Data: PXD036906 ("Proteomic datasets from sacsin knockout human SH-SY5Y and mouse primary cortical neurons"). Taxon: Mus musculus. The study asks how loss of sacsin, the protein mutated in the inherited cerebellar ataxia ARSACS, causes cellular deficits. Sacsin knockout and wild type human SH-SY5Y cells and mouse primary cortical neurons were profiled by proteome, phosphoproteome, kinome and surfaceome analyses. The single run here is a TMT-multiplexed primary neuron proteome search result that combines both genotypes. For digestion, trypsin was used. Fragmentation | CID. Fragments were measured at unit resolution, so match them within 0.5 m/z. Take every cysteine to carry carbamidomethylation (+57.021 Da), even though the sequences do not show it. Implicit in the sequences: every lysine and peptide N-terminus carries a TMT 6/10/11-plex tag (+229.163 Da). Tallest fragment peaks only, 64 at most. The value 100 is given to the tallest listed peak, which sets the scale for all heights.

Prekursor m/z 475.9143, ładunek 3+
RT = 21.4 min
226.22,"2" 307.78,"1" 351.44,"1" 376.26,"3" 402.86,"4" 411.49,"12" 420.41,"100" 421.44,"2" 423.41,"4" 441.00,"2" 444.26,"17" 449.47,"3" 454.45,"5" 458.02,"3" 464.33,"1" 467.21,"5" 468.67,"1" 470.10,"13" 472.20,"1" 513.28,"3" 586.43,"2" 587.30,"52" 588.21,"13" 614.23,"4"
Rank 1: LEDPQTHSNR (confidence 99%)
PTMs: only the fixed ones | Monoisotopic mass: 1424.7211 Da | Precursor mass error: -0.0 ppm | Explained intensity: 85% | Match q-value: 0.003 | Measured neutral mass: 1424.721 Da | Termini: one end was not made by the enzyme
Explained peaks:
ion	m/z
y7²⁺	420.41
b3	587.30
a2	444.26
prec-H2O³⁺	470.10
b3 isotope	588.21
y7-H2O²⁺ or y7-NH3²⁺	411.49
y5	614.23
y4	513.28
y3	376.26